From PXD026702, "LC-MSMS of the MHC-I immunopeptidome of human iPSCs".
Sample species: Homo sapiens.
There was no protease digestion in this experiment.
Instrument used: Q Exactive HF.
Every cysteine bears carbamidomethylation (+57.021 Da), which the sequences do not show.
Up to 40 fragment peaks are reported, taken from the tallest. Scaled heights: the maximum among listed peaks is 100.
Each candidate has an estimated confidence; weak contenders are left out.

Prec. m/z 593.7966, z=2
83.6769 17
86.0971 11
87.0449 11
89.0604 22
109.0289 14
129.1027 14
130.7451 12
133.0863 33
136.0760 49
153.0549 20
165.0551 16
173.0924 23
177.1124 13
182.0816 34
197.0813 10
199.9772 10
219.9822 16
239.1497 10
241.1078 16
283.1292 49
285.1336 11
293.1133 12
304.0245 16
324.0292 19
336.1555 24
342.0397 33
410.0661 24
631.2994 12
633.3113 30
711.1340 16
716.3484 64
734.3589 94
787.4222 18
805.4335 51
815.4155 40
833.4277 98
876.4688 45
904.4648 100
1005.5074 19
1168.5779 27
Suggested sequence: RQYGQTVATY
Est. probability: 0.99
PTMs: none
Chemical formula: C52H79N15O17
Monoisotopic mass: 1185.5778 Da
Error: +0.7 ppm
Share of listed intensity explained: 62%
Cleavages seen: 5 of 9
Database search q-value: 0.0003
Precursor neutral mass: 1185.579 Da
Assignments:
83.6769 17 unassigned
86.0971 11 unassigned
87.0449 11 unassigned
89.0604 22 unassigned
109.0289 14 unassigned
129.1027 14 unassigned
130.7451 12 unassigned
133.0863 33 unassigned
136.0760 49 immonium Y
153.0549 20 unassigned
165.0551 16 unassigned
173.0924 23 AT internal
177.1124 13 unassigned
182.0816 34 y1
197.0813 10 unassigned
199.9772 10 unassigned
219.9822 16 unassigned
239.1497 10 unassigned
241.1078 16 unassigned
283.1292 49 y2
285.1336 11 unassigned
293.1133 12 unassigned
304.0245 16 unassigned
324.0292 19 unassigned
336.1555 24 y3-H2O
342.0397 33 unassigned
410.0661 24 unassigned
631.2994 12 unassigned
633.3113 30 b5
711.1340 16 unassigned
716.3484 64 b6-H2O
734.3589 94 b6
787.4222 18 unassigned
805.4335 51 a7
815.4155 40 b7-H2O
833.4277 98 b7
876.4688 45 a8
904.4648 100 b8
1005.5074 19 b9
1168.5779 27 unassigned